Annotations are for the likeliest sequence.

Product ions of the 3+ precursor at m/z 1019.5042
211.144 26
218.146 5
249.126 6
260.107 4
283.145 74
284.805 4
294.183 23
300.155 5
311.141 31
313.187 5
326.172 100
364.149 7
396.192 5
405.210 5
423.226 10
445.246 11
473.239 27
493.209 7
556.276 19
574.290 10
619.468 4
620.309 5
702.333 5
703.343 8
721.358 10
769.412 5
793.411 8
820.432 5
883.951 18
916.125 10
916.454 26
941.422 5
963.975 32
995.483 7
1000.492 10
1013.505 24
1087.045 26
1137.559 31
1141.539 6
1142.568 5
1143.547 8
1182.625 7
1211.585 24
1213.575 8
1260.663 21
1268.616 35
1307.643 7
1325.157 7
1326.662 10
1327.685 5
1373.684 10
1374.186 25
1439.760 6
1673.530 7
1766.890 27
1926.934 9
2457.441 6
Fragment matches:
211.14 → internal PL
249.13 → internal FT
260.11 → internal VC[+57.0215]
283.15 → a2
294.18 → y2
311.14 → b2
326.17 → internal PLD
364.15 → internal DFT
396.19 → internal FTF
405.21 → y3-H2O
423.23 → y3
473.24 → internal PLDF
574.29 → internal PLDFT
721.36 → internal PLDFTF
793.41 → y6
883.95 → y15++
916.13 → y23+++
916.45 → y23+++ isotope
963.98 → y16++
995.48 → y8
1013.51 → y17++
1087.05 → y18++
1137.56 → y19++
1142.57 → y9
1213.58 → y10
1268.62 → y21++
1325.16 → y22++
1326.66 → y11
1373.68 → y23++
1374.19 → y23++ isotope
1439.76 → y12
1766.89 → y15
1926.93 → y16
Possible identities: {"FYPLDFTFVC[+57.0215]PTEIIAFSDRVDEFK": "almost certain, 99%"}
Modified residues: carbamidomethylation on C10
Formula: C145H206N30O41S
Monoisotopic mass: 3055.4677 Da
Explained intensity: 78%
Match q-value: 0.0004
Taxon: Nematostella vectensis
Specificity: one end was not made by the enzyme
Residues the ladder does not order: F1-Y2, D5-F6, P11-E13, S18-D19, R20-D22, F24-K25

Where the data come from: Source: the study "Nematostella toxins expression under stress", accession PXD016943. The sample was sourced from Nematostella vectensis. Sample details: material: whole polyps (3 females pooled); strain: North Carolina population; treatment: control (20 °C, normal conditions). Protease for the digest: trypsin. Spectra from Q Exactive, fragmentation method HCD.